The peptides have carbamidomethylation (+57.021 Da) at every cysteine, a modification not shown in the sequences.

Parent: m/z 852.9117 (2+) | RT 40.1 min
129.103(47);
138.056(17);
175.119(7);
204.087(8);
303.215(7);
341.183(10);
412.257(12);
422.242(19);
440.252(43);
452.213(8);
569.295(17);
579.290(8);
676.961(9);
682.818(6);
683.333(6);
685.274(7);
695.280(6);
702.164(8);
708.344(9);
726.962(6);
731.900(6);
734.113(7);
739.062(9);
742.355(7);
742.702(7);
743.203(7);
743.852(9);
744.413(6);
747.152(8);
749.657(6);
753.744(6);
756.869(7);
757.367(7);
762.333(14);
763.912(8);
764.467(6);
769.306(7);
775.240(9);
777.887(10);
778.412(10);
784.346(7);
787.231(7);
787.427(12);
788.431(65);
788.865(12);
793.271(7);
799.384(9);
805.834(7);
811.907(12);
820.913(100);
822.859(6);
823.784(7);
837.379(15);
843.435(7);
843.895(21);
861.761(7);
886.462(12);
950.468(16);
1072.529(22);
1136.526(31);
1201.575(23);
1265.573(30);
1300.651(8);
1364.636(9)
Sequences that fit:
1. (-17.03)-QTKVEGELEEM(+15.99)ERK | confident
Modified residues: cyclisation to pyroglutamate on the N-terminus and oxidation on M11
Chemical formula: C70H117N19O28S
Calculated mass: 1703.8036 Da
Explained intensity: 50%
Backbone bonds with an ion: 8 of 13
Neutral mass: 1703.809 Da
Residues whose order the peaks leave open: Q1-K3, G6-E7, M11-E12, R13-K14
What each peak is:
820.91 → precursor-CH4SO++
129.10 → y_1-H2O
440.25 → b_4
1136.53 → y_9
1265.57 → y_10
1201.58 → y_10-CH4SO
1072.53 → y_9-CH4SO
422.24 → b_4-H2O
569.30 → b_5
950.47 → y_7
837.38 → y_6
886.46 → y_7-CH4SO
412.26 → a_4
341.18 → b_3
708.34 → y_5
1364.64 → y_11
579.29 → y_4
303.22 → y_2
682.82 → y_11++

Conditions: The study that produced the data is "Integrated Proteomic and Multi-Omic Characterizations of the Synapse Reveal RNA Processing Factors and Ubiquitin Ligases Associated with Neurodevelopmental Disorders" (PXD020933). Species in the dataset: Homo sapiens and Mus musculus. Experimental condition: material: cortex; genotype: wild type; treatment: immunoprecipitation with anti-CUL3; time: adult; extract: immunoprecipitate. enzyme=trypsin. Instrument = Q Exactive; fragmentation = HCD.